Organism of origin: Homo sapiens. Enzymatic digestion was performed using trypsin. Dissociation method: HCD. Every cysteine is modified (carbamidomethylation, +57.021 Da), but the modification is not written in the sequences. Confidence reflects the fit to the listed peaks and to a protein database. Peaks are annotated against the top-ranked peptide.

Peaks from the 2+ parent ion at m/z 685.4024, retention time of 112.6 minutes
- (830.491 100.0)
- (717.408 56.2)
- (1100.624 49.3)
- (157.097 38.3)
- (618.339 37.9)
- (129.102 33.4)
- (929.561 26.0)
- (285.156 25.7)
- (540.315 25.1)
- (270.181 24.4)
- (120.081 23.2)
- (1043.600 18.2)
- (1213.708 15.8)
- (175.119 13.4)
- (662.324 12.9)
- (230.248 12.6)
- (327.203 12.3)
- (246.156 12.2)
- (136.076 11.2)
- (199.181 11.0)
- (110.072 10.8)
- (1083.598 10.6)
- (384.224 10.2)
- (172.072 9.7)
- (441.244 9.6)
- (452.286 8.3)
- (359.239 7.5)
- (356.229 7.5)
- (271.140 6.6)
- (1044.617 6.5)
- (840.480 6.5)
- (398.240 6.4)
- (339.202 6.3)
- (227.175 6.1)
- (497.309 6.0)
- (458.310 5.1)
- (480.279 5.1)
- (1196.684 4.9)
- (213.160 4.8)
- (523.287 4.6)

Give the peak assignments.
y1 +R: 175.119
y2 +A: 246.156
y3 +L: 359.239
y4 +V: 458.310
y5 +C: 618.339
y6 +V: 717.408
y7 +L: 830.491
y8 +V: 929.561
y9 +N: 1043.600
y10 +G: 1100.624
y11 +L: 1213.708
b1 +(carb)-L: 157.097
b2 +L: 270.181
b3 +G: 327.203
b4 +N: 441.244
b5 +V: 540.315
y10-NH3: 1083.598
y11-NH3: 1196.684
b5-NH3: 523.287
a1: 129.102
int GN: 172.072
int VL: 213.160
int GNV: 271.140
int LGN: 285.156
int LGNV: 384.224

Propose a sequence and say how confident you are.
(carb)-LLGNVLVCVLAR
Match probability: 0.99
Other candidates: none found

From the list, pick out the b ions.
b1, b2, b3, b4 and b5.

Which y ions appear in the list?
y1, y2, y3, y4, y5, y6, y7, y8, y9, y10 and y11.

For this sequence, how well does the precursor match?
-0.7 ppm, based on a calculated m/z of 685.4028.